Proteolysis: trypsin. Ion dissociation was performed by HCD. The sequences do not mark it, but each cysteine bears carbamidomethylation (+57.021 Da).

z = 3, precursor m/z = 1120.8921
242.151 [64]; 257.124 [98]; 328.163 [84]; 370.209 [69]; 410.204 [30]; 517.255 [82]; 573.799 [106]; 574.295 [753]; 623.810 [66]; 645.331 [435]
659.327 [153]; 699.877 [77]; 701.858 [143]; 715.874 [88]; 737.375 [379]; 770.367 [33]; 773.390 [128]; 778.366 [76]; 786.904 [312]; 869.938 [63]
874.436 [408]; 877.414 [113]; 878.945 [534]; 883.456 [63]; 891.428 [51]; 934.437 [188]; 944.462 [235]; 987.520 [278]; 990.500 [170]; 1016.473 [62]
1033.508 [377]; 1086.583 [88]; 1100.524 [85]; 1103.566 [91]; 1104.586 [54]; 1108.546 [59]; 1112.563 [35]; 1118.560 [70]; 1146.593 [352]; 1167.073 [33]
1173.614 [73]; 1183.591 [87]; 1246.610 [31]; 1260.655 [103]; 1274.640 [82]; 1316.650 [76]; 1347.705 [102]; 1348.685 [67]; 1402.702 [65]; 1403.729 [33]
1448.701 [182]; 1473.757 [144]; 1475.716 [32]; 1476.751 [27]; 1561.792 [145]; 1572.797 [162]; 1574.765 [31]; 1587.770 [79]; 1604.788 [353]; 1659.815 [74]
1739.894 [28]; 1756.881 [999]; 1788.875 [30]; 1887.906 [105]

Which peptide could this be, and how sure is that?
(carb)-LPNHDTNVVIQQAMPSPQSSSVITQAPSTNR
Estimated probability: 0.99

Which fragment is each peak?
  1756.881 y17
  574.295 y5
  878.945 y17++
  645.331 y6
  874.436 y8
  737.375 b13++
  1033.508 b9
  1604.788 b14
  1146.593 b10
  786.904 y15++
  987.520 y9
  944.462 y18++
  934.437 b8
  1572.797 y15
  1473.757 b13
  701.858 b12++
  773.390 y7
  573.799 b10++
  1887.906 y18
  1260.655 y12
  1347.705 y13
  257.124 QQ internal
  1086.583 y10
  328.163 QQA internal
  517.255 b9++
  1274.640 b11
  1587.770 b14-NH3
  1659.815 y16
  1173.614 y11
  370.209 IQQ internal
  1402.702 b12
  242.151 IQ internal
  869.938 y17-H2O++
  1016.473 b9-NH3
  1788.875 b16
  410.204 PSPQ internal